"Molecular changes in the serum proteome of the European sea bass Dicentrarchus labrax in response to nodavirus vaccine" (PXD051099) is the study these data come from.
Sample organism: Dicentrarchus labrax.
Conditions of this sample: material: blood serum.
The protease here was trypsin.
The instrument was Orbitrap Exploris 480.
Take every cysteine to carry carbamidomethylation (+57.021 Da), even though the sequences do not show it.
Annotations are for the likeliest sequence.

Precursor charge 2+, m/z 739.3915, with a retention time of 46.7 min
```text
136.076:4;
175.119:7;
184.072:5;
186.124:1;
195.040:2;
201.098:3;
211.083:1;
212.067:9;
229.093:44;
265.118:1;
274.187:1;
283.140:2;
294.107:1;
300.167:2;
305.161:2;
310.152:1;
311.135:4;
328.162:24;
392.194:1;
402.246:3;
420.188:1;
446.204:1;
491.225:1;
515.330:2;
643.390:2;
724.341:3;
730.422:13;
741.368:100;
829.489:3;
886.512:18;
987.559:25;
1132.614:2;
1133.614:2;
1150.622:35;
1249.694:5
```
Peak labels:
- Y immonium, 136.076
- y1, 175.119
- a2, 201.098
- b2-H2O, 211.083
- b2-NH3, 212.067
- b2, 229.093
- YT internal, 265.118
- y2, 274.187
- a3, 300.167
- b3-H2O, 310.152
- b3-NH3, 311.135
- b3, 328.162
- y3, 402.246
- b4, 491.225
- y4, 515.330
- y5, 643.390
- y6, 730.422
- y7, 829.489
- y8, 886.512
- y9, 987.559
- y10-H2O, 1132.614
- y10-H2O isotope, 1133.614
- y10, 1150.622
- y11, 1249.694
Leading candidate: NNVYTGVSQIQVR, confident, 99%
Elemental formula: C63H104N20O21
Matched intensity: 64%
Bonds covered: 11 of 12
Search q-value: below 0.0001
Taxon: Dicentrarchus labrax
Order taken from the database: none